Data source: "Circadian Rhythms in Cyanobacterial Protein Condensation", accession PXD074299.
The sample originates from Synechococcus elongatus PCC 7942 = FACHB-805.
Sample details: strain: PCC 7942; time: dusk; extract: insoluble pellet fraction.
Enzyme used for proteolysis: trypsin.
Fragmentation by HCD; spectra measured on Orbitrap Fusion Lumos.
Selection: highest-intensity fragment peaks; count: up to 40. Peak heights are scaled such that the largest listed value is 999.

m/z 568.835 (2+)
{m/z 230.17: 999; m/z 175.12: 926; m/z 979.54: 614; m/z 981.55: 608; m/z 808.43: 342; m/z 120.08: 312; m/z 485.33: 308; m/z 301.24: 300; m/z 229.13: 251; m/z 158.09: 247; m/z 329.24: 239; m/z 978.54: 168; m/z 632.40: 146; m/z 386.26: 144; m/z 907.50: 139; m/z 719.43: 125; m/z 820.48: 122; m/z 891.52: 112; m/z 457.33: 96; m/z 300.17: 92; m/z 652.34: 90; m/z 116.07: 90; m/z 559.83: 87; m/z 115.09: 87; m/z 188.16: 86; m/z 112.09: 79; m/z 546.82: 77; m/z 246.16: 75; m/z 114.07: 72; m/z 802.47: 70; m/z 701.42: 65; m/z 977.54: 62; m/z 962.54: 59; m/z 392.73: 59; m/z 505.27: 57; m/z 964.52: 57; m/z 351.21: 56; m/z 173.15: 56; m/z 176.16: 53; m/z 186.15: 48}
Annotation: {"175.12": "y1 +R", "246.16": "y2 +A", "505.27": "y5 +STA", "652.34": "y6 +F", "808.43": "y8 +GV", "329.24": "b1 +[+229.1629]-V", "386.26": "b2 +G", "485.33": "b3 +V", "632.40": "b4 +F", "719.43": "b5 +S", "820.48": "b6 +T", "891.52": "b7 +A", "158.09": "y1-NH3", "229.13": "y2-NH3", "300.17": "y3-NH3", "701.42": "b5-H2O", "802.47": "b6-H2O", "301.24": "a1", "457.33": "a3", "559.83": "prec-H2O^2", "112.09": "immonium R-NH3", "120.08": "immonium F", "230.17": "intact tag"}
Proposed sequence: [+229.1629]-VGVFSTAAR (99%)
Chemical formula: C48[13C]4H86N13[15N]O14
Bond coverage: 8 of 8
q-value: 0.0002
Taxon: Synechococcus elongatus
Precursor neutral mass: 1135.655 Da